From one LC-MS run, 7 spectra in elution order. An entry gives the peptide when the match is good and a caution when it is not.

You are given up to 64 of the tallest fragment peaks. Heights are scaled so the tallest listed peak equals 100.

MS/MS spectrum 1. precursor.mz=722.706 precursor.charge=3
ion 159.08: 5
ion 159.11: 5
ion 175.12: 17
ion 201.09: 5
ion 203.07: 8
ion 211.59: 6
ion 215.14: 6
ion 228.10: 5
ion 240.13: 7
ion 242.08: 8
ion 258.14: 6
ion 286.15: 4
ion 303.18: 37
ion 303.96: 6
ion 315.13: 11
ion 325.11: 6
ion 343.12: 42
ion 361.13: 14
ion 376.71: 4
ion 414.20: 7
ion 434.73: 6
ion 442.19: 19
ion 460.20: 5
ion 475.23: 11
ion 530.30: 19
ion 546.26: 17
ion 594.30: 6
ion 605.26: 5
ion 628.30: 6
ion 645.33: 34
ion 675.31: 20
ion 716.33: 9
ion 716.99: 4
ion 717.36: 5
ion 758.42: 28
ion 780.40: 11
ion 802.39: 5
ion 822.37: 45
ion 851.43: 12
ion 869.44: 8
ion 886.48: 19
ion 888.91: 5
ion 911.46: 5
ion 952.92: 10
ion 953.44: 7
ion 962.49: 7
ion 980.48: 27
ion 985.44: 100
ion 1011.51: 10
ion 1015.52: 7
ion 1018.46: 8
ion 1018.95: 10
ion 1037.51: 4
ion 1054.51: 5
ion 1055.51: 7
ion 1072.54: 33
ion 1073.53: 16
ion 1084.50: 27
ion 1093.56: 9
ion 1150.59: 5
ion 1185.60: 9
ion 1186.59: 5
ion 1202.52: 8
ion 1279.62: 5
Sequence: KKHADTVAELGEQIDNLQR as its M+1 isotope, 60% or other, 40%
Peak labels: y1+ +R 175.12, y2+ +Q 303.18, y4+ +NL 530.30, y5+ +D 645.33, y6+ +I 758.42, y7+ +Q 886.48, y8+ +E 1015.52, y9+ +G 1072.54, y2-NH3+ 286.15, y5-NH3+ 628.30, y7-NH3+ 869.44, y7-H2O++ 434.73, y9-NH3+ 1055.51, int GEQ 315.13

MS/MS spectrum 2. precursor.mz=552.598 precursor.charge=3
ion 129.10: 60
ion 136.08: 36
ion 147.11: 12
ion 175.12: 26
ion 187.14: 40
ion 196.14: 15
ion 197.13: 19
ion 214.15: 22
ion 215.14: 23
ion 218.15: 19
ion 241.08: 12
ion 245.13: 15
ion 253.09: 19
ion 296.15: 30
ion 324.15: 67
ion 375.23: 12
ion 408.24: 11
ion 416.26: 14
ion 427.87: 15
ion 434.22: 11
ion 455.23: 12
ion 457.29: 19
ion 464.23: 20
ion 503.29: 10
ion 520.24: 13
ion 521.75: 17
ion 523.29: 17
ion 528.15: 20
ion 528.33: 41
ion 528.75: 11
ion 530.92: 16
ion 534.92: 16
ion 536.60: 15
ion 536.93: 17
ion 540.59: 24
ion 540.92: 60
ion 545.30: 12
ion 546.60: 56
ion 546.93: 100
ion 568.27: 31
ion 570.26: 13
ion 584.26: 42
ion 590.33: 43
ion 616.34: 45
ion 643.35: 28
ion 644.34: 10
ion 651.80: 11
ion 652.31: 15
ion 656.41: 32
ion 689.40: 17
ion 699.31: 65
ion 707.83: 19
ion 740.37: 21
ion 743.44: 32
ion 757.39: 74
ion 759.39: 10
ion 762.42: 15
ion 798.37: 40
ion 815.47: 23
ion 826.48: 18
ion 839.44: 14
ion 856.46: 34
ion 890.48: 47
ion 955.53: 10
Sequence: QLDEKDSLVSQLSR with a calcium ion in place of two protons (+37.947 Da); the site is not settled, 90%
Taxon: Mus musculus
Peak labels: y1+ +R 175.12, y3+ +LS 375.23, y4+ +Q 503.29, y5+ +S 590.33, y6+ +V 689.40, y9++ +D[+37.9469]SL 521.75, y12++ +DEK 707.83, y2-NH3+ 245.13, y12-NH3++ 699.31, a2+ 214.15, precursor-H2O+++ 546.60, precursor-NH3+++ 546.93

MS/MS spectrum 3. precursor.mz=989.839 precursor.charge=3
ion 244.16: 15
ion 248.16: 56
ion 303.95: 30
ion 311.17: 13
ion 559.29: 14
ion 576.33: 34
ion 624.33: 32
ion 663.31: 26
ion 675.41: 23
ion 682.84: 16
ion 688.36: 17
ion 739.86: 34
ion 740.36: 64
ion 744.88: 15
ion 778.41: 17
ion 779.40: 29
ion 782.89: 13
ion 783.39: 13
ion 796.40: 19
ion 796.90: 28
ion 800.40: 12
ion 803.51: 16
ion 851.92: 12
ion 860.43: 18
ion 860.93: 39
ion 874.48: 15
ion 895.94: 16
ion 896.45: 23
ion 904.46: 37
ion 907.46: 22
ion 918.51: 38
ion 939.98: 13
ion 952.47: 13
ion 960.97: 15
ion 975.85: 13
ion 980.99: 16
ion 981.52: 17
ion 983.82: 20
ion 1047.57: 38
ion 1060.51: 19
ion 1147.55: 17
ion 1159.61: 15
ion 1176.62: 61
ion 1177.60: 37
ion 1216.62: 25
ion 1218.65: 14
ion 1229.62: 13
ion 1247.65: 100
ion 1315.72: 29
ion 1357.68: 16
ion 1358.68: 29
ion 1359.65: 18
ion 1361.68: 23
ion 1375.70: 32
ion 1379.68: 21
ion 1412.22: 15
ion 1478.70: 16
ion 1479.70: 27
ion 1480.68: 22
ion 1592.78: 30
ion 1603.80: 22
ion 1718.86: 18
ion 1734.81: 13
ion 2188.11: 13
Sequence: KALQ[+0.9840]EAHQQTLDDLQAEEDKVNTLTK, 45% or KALQEAHQ[+0.9840]QTLDDLQAEEDKVNTLTK, 45%
Localization is not certain.
Peak labels (best match): y2+ +TK 248.16, y5+ +NTL 576.33, y6+ +V 675.41, y7+ +K 803.51, y8+ +D 918.51, y9+ +E 1047.57, y10+ +E 1176.62, y11+ +A 1247.65, y11++ 624.33, y12+ +Q 1375.70, y12++ 688.36, y14+ +DL 1603.80, y15+ +D 1718.86, b7+ 779.40, b8+ +Q 907.46, b12++ 682.84, b13+ +D 1479.70, b13++ 740.36, b14+ +L 1592.78, b14++ 796.90, b15++ +Q 860.93, b16++ +A 896.45, b17++ +E 960.97, y11-H2O+ 1229.62, y12-H2O+ 1357.68, y12-NH3+ 1358.68, b15-H2O++ 851.92, b17-NH3++ 952.47, precursor-H2O+++ 983.82

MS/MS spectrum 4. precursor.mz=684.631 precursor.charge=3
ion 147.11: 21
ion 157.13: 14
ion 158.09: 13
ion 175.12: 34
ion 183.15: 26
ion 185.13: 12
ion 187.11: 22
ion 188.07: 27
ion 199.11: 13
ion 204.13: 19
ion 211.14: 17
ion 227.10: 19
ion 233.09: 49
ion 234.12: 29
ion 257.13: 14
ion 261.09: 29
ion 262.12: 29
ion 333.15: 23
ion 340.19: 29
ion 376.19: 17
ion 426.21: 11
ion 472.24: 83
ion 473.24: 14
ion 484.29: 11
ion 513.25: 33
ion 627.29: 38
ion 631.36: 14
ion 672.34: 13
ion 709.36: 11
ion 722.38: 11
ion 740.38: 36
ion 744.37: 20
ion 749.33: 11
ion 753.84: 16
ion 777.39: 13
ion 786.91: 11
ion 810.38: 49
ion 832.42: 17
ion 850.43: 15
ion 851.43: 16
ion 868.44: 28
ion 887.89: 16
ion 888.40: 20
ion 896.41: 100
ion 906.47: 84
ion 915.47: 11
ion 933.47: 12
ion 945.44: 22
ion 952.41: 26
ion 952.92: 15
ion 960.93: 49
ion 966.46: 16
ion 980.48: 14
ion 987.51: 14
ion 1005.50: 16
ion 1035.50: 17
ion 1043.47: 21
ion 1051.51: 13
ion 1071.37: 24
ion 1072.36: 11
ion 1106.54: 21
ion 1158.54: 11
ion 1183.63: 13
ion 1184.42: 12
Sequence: MEGDLNEMEIQLNHSNR with a sodium ion in place of a proton (+21.982 Da); the site is not settled, 90%
Peak labels: y1+ +R 175.12, y3+ +SN 376.19, y4+ +H 513.25, y4++ 257.13, y5+ +N 627.29, y6+ +L 740.38, y7+ +Q 868.44, y12++ 753.84, y13++ +L 810.38, y15++ +GD 896.41, y16++ +E 960.93, b2+ +ME 261.09, b9+ 1071.37, y1-NH3+ 158.09, y7-H2O+ 850.43, y7-NH3++ 426.21, y15-NH3++ 887.89, y16-NH3++ 952.41, a2+ 233.09

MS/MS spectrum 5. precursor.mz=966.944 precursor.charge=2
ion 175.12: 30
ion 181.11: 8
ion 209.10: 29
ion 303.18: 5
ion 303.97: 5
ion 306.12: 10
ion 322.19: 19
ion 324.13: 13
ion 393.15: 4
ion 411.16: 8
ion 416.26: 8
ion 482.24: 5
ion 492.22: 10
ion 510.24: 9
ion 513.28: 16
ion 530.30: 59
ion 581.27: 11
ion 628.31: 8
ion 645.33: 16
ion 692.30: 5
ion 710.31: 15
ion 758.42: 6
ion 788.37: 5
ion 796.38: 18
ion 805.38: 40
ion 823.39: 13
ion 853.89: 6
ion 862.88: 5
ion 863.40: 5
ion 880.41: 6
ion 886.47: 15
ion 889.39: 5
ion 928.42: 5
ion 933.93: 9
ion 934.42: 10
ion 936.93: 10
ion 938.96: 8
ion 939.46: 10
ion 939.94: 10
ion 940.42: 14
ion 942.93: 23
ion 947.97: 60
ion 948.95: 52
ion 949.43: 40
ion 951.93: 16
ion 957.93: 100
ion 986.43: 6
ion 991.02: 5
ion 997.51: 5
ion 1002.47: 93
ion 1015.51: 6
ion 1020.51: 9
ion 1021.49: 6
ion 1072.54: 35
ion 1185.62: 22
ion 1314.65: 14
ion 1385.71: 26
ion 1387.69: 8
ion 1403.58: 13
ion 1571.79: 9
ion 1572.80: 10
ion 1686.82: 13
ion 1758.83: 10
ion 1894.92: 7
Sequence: unknown

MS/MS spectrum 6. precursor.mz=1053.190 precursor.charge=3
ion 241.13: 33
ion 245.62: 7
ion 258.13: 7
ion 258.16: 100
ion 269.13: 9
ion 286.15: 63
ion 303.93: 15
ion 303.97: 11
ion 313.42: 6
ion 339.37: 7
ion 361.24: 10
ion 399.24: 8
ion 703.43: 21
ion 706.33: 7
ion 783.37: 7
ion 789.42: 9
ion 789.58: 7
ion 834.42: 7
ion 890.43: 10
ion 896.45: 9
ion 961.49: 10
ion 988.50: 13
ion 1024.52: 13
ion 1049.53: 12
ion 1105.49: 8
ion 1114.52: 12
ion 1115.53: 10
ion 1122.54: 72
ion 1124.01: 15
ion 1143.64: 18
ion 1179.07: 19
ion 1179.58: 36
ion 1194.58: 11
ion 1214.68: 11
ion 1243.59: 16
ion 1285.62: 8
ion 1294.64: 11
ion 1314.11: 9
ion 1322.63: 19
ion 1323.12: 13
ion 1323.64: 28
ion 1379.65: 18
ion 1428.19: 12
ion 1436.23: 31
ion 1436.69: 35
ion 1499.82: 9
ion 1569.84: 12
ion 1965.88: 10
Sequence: WVLNGTELPNSEEYRYGVSGSDQTLTIK as its M+1 isotope, 75% or WVLN[+0.9840]GTELPNSEEYRYGVSGSDQTLTIK, 15%
The extra dalton could be deamidation or an isotope peak.
Taxon: Mus musculus
Peak labels (best match): y3+ +TIK 361.24, y6+ +QTL 703.43, y10+ 1049.53, y20++ 1122.54, y21++ +L 1179.07, y22++ +E 1243.59, y24++ +GT 1322.63, y25++ +N 1379.65, y26++ +L 1436.23, b2+ +WV 286.15, b3+ +L 399.24, y23-NH3++ 1285.62, y24-NH3++ 1314.11, b7-NH3+ 783.37, b8-NH3+ 896.45, b11-NH3+ 1194.58, b12-NH3+ 1323.64, a2+ 258.16

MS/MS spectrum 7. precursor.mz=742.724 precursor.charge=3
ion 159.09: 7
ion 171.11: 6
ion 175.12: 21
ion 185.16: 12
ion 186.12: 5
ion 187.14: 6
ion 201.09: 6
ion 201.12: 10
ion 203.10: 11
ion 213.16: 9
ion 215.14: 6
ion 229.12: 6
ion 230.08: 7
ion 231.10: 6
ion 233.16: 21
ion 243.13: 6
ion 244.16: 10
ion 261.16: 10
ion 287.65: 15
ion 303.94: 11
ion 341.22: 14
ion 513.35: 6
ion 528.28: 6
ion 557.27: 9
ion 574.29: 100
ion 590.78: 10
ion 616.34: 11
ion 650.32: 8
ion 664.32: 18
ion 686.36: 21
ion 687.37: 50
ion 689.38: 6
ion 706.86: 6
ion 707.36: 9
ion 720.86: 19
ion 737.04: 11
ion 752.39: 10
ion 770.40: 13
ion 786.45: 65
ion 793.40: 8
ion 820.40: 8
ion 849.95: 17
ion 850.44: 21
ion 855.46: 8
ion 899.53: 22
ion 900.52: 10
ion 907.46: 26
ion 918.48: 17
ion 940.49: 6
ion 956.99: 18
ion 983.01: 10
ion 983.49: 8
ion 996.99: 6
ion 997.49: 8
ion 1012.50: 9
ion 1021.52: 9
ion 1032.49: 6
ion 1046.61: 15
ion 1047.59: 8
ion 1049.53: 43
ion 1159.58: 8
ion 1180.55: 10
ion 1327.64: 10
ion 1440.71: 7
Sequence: no reliable match

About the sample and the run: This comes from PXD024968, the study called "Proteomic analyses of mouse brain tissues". Organism(s): Mus musculus. The study examines brain proteome changes in a creatine transporter (Slc6a8) knockout mouse model of creatine transporter deficiency and the effect of intranasal dodecyl creatine ester treatment. Label-free proteomics was done on cortex, hippocampus, cerebellum, brain stem and muscle from wild-type, vehicle-treated knockout and treated knockout mice (8 per group). This run set holds vehicle-treated knockout and wild-type mice. Cleaved with trypsin. The mass spectrometer used was Q Exactive HF, with HCD as the fragmentation method.